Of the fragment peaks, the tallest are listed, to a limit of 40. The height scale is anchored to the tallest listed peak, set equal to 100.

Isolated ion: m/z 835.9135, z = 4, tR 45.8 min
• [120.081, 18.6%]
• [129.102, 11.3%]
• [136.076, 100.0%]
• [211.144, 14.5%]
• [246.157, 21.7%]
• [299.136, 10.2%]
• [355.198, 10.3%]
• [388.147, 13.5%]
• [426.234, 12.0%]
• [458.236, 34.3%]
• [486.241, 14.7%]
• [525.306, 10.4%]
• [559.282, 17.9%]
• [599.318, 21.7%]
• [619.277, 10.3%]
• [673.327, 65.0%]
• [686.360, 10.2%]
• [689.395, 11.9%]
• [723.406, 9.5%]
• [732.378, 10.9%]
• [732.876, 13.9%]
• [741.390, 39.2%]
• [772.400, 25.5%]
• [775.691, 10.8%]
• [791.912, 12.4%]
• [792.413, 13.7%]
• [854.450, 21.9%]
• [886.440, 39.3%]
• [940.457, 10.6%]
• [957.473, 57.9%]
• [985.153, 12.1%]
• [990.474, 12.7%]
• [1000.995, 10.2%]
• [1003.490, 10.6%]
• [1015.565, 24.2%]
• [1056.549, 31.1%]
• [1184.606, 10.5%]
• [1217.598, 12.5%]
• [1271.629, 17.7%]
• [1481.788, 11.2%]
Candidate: ASPVMLSSVMVDYYGSATPLSQVANVNTPDAR
Probability correct: 99%
Close rivals: none in contention
Modifications: none | Intensity explained: 81% | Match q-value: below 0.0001 | Protein's organism: Cellulophaga lytica | Precursor neutral mass: 3339.625 Da | Residues whose order the peaks leave open: A1-V4, S8-M10, V11-D12, Y13-A17, P19-L20, P29-D30, A31-R32
Assignments: Imm-Y = 136.08, int(PL) = 211.14, y2 = 246.16, b4 = 355.20, int(PLSQ) = 426.23, y4 = 458.24, b5 = 486.24, int(PLSQV) = 525.31, y5 = 559.28, b6 = 599.32, y6 = 673.33, b7 = 686.36, y14-H2O++ = 732.38, y14-NH3++ = 732.88, y14++ = 741.39, y7 = 772.40, y15++ = 791.91, y15++ isotope = 792.41, b9-H2O = 854.45, y8 = 886.44, y9-NH3 = 940.46, y9 = 957.47, b10 = 1003.49, y10 = 1056.55, y11 = 1184.61, b12 = 1217.60, y12 = 1271.63, y14 = 1481.79

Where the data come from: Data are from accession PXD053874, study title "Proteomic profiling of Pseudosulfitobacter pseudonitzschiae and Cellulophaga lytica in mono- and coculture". The study covers Cellulophaga lytica and Pseudosulfitobacter pseudonitzschiae. The sample: material: cells from agar colonies; medium: RMAR agar (1.2% agar). The peptides come from proteins digested with trypsin. Acquisition: HCD on Orbitrap Exploris 480.